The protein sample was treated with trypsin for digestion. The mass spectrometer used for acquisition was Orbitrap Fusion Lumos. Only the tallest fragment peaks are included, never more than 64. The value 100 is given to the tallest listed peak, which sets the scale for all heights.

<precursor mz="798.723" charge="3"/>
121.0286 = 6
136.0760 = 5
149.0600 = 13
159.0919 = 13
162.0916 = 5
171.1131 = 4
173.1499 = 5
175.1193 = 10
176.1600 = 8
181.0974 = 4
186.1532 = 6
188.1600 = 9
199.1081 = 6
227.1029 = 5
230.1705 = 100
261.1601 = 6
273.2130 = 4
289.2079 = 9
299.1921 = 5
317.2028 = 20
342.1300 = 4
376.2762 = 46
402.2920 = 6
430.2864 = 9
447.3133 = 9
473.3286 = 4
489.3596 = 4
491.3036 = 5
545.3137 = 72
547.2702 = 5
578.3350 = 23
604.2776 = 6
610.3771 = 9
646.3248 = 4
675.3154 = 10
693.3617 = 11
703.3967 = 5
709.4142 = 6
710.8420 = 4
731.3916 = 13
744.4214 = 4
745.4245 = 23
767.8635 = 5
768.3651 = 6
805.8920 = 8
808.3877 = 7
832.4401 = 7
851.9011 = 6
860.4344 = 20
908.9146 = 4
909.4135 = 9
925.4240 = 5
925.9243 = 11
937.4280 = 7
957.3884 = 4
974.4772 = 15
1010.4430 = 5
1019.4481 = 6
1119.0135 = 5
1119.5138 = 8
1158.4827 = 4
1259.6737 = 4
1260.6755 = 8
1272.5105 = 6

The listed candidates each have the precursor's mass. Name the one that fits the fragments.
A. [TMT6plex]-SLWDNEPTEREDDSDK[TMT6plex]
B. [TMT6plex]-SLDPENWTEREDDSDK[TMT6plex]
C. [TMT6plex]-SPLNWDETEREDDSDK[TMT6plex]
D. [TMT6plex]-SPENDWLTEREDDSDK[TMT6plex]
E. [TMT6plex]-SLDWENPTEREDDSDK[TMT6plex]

The answer is [TMT6plex]-SLDWENPTEREDDSDK[TMT6plex], option E.

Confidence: 99%
Labelled peaks:
- imm. W, 159.0919
- int PT-CO, 171.1131
- int PT-H2O, 181.0974
- int PT, 199.1081
- intact tag, 230.1705
- a1, 289.2079
- b1, 317.2028
- y1, 376.2762
- a2, 402.2920
- b2, 430.2864
- y2, 491.3036
- b3, 545.3137
- y7^2, 547.2702
- y3, 578.3350
- y4, 693.3617
- a4, 703.3967
- y10^2, 710.8420
- b4, 731.3916
- y11^2, 767.8635
- y11^2 13C, 768.3651
- y5, 808.3877
- a5, 832.4401
- b5, 860.4344
- b13^2, 908.9146
- b13^2 13C, 909.4135
- y13^2, 925.4240
- y6, 937.4280
- b6, 974.4772